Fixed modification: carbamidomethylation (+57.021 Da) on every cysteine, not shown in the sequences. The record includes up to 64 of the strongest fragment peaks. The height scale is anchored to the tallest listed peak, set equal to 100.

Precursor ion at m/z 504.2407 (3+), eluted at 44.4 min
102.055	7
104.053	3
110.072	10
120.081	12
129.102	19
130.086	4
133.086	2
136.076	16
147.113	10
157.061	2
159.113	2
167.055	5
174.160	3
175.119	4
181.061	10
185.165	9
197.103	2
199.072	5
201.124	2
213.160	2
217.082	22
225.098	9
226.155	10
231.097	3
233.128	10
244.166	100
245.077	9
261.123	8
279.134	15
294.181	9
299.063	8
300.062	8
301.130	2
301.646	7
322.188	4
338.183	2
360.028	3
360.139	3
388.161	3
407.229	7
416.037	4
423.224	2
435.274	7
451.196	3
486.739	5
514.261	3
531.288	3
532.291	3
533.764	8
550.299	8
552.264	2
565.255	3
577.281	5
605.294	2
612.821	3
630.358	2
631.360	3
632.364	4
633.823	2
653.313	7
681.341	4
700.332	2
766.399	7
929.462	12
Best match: DEISHYLTEEFK
Confidence: 99%
Other candidates: none in contention
Mods: none
Chemical formula: C68H99N15O24
Precursor mass error: +1.0 ppm
Bond coverage: 10 of 11
Labelled peaks: immonium E (102.055) | immonium H (110.072) | immonium F (120.081) | y1-H2O (129.102) | y1-NH3 (130.086) | immonium Y (136.076) | y1 (147.113) | a2 (217.082) | b2 (245.077) | y2 (294.181) | internal ISH (338.183) | internal TEE (360.139) | internal SHY (388.161) | y3 (423.224) | y8 2+ (533.764) | y4 (552.264) | y9 2+ (577.281) | y10 2+ (633.823) | y5 (653.313) | y6 (766.399) | y7 (929.462)

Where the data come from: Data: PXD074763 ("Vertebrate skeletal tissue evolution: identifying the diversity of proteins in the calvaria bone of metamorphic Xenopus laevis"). Organism(s): Xenopus laevis. The sample: material: calvaria bone (frontoparietal); time: stage NF60 (metamorphic tadpole). The peptides come from proteins digested with trypsin. Peptides were fragmented with HCD and the spectra were recorded on Q Exactive HF-X.